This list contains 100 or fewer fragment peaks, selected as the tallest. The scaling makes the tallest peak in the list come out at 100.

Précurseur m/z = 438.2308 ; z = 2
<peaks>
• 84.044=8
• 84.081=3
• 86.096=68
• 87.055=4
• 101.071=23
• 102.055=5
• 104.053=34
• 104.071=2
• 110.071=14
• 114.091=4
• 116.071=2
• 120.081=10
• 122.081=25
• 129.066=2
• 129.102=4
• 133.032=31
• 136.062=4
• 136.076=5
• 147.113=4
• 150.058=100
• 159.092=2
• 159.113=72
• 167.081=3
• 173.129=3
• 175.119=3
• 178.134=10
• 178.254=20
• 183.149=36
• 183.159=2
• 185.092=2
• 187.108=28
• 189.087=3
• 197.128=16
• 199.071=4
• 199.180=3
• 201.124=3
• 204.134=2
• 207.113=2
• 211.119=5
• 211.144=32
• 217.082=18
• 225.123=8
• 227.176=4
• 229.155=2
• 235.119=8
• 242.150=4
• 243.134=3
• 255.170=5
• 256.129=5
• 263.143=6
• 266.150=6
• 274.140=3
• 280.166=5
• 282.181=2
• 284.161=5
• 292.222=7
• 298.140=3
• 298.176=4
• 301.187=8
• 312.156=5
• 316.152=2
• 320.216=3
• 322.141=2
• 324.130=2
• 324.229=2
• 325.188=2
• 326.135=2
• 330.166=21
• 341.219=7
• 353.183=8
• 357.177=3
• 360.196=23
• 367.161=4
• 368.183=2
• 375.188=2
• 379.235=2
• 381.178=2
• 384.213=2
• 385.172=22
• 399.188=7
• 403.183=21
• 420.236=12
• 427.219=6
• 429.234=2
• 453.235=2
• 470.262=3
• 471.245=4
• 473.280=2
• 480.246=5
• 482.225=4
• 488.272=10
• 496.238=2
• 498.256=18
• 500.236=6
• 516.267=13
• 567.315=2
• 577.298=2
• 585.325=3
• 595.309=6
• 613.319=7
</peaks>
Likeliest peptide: SVSELPIM
Confidence: 0.99
Alternative assignments: -
PTMs: none | Calculated monoisotopic mass: 874.4470 Da | Mass error: +0.0 ppm | Backbone bonds with an ion: 6 of 7
Ions assigned: y1 150.06, y2 263.14, y3 360.20, y4 473.28, b2 187.11, b3 274.14, b4 403.18, b5 516.27, b6 613.32, b3-H2O 256.13, b4-H2O 385.17, b5-H2O 498.26, b6-H2O 595.31, a2 159.11, a4 375.19, a5 488.27, a6 585.33, int. LP-CO 183.15, int. SE-CO 189.09, int. SE-H2O 199.07, int. LP 211.14, int. SE 217.08, int. EL-H2O 225.12, int. EL 243.13, int. VSE-H2O 298.14, int. SEL-H2O 312.16, int. VSE 316.15, int. LPI 324.23, int. SEL 330.17, int. SELP 427.22, int. VSEL 429.23, immonium E-H2O 84.04, immonium L/I 86.10, immonium E 102.06, immonium M 104.05

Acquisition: Derived from Homo sapiens. Conditions of this sample: material: cell lysate affinity pull-down; extract: anti-HA pull-down. The enzyme used for digestion was trypsin. Instrument: Orbitrap Fusion Lumos (fragmentation by HCD).